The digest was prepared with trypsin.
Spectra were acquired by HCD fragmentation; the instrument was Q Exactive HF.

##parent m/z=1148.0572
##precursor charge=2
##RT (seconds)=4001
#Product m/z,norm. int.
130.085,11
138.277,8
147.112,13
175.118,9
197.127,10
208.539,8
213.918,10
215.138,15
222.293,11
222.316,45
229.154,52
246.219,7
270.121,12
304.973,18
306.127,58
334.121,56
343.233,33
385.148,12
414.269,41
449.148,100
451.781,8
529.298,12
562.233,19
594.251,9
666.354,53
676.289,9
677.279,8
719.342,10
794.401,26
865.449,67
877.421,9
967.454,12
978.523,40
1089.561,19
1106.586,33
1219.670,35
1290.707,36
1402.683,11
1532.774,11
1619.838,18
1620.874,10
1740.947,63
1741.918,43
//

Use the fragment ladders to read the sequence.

The 2+ precursor at m/z 1148.0572 corresponds to a neutral mass of 2294.100 Da.

y-ion ladder, read starting at the C-terminus, from H2O plus a proton (19.018):
y1 147.112: +128.094 = K
y3 343.233: +196.121 = a gap, perhaps P + V
y4 414.269: +71.036 = A
y5 529.298: +115.029 = D
y6 666.354: +137.056 = H
y7 794.401: +128.047 = Q
y8 865.449: +71.048 = A
y9 978.523: +113.074 = L/I
y10 1106.586: +128.063 = Q
y11 1219.670: +113.084 = L/I
y12 1290.707: +71.037 = A
y 1619.838: +329.131 = residues not identified by this step
From the last y ion to the intact peptide (MH+): 675.27 = residues not identified by this step

b series read N-terminus first; origin at a proton (1.007):
b2 334.121: +333.114 = a gap, perhaps M(+15.99) + W
b3 449.148: +115.027 = D
b4 562.233: +113.085 = L/I
b5 676.289: +114.056 = N

Reading, N- to C-terminus: {333.114}DLN{329.131}ALQLAQHDA{196.121}K (unresolved stretches are given as masses). Read L as L or I.

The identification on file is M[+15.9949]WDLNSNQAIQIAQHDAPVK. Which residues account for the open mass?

The gap of 333.114 is M[+15.9949]W, calculated 333.115.
The gap of 329.131 is SNQ, calculated 329.134.
The gap of 196.121 is PV, calculated 196.121.
Its calculated mass is 2294.111 Da, and the precursor gives 2294.100.

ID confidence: secure
Ions assigned:
449.148 → b3
865.449 → y8
306.127 → a2
334.121 → b2
666.354 → y6
229.154 → y2-NH3
414.269 → y4
978.523 → y9
1290.707 → y12
1219.670 → y11
1106.586 → y10
343.233 → y3
794.401 → y7
562.233 → b4
1089.561 → y10-NH3
1619.838 → y15
147.112 → y1
270.121 → b2-CH4SO
529.298 → y5
385.148 → b3-CH4SO
130.085 → y1-NH3
197.127 → internal-PV
676.289 → b5